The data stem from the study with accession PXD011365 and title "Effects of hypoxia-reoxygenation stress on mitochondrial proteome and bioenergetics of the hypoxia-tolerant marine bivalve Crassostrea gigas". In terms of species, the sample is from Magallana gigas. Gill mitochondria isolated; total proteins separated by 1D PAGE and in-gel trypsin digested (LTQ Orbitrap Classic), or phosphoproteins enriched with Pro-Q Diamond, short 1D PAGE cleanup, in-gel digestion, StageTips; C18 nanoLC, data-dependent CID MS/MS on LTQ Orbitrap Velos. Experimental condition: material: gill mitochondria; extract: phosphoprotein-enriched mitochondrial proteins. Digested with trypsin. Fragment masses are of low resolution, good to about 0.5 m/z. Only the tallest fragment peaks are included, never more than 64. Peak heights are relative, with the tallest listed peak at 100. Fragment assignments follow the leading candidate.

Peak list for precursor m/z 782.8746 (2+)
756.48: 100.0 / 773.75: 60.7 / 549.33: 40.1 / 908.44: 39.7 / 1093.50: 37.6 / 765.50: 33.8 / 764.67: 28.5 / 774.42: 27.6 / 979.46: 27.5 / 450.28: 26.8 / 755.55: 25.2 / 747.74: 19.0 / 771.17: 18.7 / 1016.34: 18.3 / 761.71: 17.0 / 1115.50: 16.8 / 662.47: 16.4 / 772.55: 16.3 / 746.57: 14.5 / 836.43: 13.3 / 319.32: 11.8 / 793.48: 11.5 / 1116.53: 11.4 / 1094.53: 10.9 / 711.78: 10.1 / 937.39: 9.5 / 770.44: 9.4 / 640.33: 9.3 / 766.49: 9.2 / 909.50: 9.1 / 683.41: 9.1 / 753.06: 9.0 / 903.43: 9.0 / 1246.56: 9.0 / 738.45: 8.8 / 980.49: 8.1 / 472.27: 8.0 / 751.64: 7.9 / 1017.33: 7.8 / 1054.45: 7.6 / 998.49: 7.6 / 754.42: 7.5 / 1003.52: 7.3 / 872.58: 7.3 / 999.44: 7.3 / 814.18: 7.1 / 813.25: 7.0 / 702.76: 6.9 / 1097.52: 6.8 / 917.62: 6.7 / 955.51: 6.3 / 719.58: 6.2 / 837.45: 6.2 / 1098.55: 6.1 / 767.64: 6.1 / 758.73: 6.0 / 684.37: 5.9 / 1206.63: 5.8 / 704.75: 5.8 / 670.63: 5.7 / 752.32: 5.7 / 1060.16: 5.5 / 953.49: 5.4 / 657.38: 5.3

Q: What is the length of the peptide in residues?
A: Length: 15 residues.

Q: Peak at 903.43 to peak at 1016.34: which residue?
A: The step is 112.91; leucine or isoleucine (L/I) has residue mass 113.08 and matches it.

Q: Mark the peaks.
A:
m/z 319.32: y3 +GSR
m/z 450.28: y4 +M
m/z 549.33: y5 +V
m/z 662.47: y6 +I
m/z 793.48: y7 +M
m/z 908.44: y8 +D
m/z 979.46: y9 +A
m/z 1093.50: y10 +N
m/z 1206.63: y11 +L
m/z 747.74: y14(2+) +ATD
m/z 472.27: b5
m/z 657.38: b7 +NA
m/z 772.55: b8 +D
m/z 903.43: b9 +M
m/z 1016.34: b10 +I
m/z 1115.50: b11 +V
m/z 1246.56: b12 +M
m/z 640.33: b7-NH3
m/z 754.42: b8-H2O
m/z 998.49: b10-H2O
m/z 1097.52: b11-H2O
m/z 773.75: p-H2O(2+)
m/z 909.50: y8 13C
m/z 980.49: y9 13C
m/z 1017.33: b10 13C
m/z 1094.53: y10 13C
m/z 1116.53: b11 13C

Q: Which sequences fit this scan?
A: AATDLNADMIVMGSR, probability 99%

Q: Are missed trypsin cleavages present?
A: Zero missed sites.

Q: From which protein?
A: UspA domain-containing protein (A0A8W8LV17), residues 109 to 123; the same sequence is also encoded elsewhere (other genes: 2).